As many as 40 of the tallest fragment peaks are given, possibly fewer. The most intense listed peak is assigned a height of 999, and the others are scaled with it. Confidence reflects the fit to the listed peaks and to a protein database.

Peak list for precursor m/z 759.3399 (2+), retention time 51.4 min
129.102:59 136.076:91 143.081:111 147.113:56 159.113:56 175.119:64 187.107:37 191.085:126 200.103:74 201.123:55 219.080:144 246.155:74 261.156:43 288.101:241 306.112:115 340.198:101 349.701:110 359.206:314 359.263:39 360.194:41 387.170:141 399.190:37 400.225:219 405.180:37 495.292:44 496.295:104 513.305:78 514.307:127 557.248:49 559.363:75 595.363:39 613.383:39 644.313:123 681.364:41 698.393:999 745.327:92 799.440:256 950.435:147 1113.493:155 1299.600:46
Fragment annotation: immonium Y (136.076) | internal SV-CO (159.113) | y1 (175.119) | internal SV (187.107) | a2 (191.085) | b2 (219.080) | b3-H2O (288.101) | b3 (306.112) | internal PNK (340.198) | y6++ (349.701) | y3 (359.206) | b4-H2O (387.170) | y7++ (400.225) | b4 (405.180) | y9++ (557.248) | y6-NH3 (681.364) | y6 (698.393) | y7 (799.440) | y8 (950.435) | y9 (1113.493) | y11 (1299.600)
Putative IDs:
1. SMSVYC(triox)TPNKPSR: 90%
Modifications: trioxidation on C6
Mass error: +0.2 ppm
Intensity explained: 73%
Bonds covered: 8 of 12
From protein: Sarcoplasmic/endoplasmic reticulum calcium ATPase 2 (Atp2a2, O55143)
Location: 493-505
Taxon: Mus musculus
Observed mass: 1516.665 Da
Stretches of unproven order: S1-M2, P8-K10, P11-S12

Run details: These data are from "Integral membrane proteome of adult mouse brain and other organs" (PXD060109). The sample under study is from Mus musculus. Conditions of this sample: genotype: wild type; material: heart; extract: integral membrane fraction (carbonate-extracted); time: adult. Peptides were produced with trypsin as the protease.